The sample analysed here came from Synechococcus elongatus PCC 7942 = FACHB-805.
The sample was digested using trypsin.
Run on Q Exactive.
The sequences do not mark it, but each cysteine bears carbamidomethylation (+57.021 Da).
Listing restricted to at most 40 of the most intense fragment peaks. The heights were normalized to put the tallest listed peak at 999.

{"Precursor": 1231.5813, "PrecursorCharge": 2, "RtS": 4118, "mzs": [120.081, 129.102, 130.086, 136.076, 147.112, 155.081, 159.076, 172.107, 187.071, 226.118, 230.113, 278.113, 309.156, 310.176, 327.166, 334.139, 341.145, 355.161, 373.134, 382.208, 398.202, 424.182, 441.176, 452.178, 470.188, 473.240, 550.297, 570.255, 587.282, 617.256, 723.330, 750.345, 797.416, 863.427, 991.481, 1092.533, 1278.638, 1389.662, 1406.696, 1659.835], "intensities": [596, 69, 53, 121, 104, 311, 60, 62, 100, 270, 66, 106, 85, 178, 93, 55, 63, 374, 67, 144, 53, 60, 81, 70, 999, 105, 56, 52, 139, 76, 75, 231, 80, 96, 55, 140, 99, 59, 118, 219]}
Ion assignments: F immonium at 120.081, y1-H2O at 129.102, y1-NH3 at 130.086, Y immonium at 136.076, y1 at 147.112, int PG at 155.081, a2 at 159.076, b2 at 187.071, int PGA at 226.118, int TQ at 230.113, int YN at 278.113, y2 at 310.176, b3 at 334.139, int PGAE at 355.161, int GAED at 373.134, int PGVQ at 382.208, int YNY at 441.176, int PGAED at 470.188, y3 at 473.240, y4-NH3 at 570.255, y4 at 587.282, y5 at 750.345, y6 at 863.427, y7 at 991.481, y8 at 1092.533, y10 at 1278.638, y11-NH3 at 1389.662, y11 at 1406.696, y14 at 1659.835
Candidate: DAFPGAEDPGVQSVTQIYNYYK
Reliability: 99%
PTMs: none
Calculated mass: 2461.1438 Da
Error: +1.7 ppm
Explained intensity: 87%
Backbone bonds with an ion: 13 of 21
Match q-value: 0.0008
Neutral mass: 2461.148 Da
Order taken from the database: D1-A2, P4-D8, P9-V11, S13-V14